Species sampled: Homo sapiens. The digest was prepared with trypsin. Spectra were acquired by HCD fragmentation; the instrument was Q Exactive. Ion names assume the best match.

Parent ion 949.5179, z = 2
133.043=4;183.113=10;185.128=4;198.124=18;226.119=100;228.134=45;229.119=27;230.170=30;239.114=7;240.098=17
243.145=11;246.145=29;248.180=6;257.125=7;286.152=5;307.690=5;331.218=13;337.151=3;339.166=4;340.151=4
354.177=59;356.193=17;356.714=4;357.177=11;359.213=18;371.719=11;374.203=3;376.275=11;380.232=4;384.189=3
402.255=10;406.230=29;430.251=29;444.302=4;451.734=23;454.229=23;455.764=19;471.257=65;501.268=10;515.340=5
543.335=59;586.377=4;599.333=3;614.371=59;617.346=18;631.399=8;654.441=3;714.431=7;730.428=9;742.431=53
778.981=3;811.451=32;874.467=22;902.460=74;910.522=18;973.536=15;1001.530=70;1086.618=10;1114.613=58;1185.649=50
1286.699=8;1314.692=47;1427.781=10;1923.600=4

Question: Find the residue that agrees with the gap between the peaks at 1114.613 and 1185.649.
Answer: Difference 71.036, in line with alanine (A) (residue mass 71.037).

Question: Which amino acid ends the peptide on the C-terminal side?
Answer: V = valine.

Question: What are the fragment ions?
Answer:
y_2+ +QV 246.15
y_3+ +Q 374.20
y_4+ +P 471.26
b_1+ +(tmt)-E 359.21
b_2+ +A 430.25
b_3+ +L 543.34
b_4+ +A 614.37
b_5+ +Q 742.43
b_6+ +C(cam) 902.46
b_7+ +V 1001.53
b_8+ +L 1114.61
b_9+ +A 1185.65
b_10+ +E 1314.69
b_11+ +I 1427.78
y_2-H2O+ 228.13
y_2-NH3+ 229.12
y_3-H2O+ 356.19
y_3-NH3+ 357.18
y_4-NH3+ 454.23
a_1+ 331.22
a_2+ 402.26
a_3+ 515.34
a_4+ 586.38
a_5+ 714.43
a_6+ 874.47
a_7+ 973.54
a_8+ 1086.62
a_10+ 1286.70
AL internal 185.13
PQ-CO internal 198.12
PQ internal 226.12
QQ internal 257.13
PQQ internal 354.18
imm. C(cam) 133.04
tag ion 230.17

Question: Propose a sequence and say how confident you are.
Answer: (tmt)-EALAQC(cam)VLAEIPQQV (99%)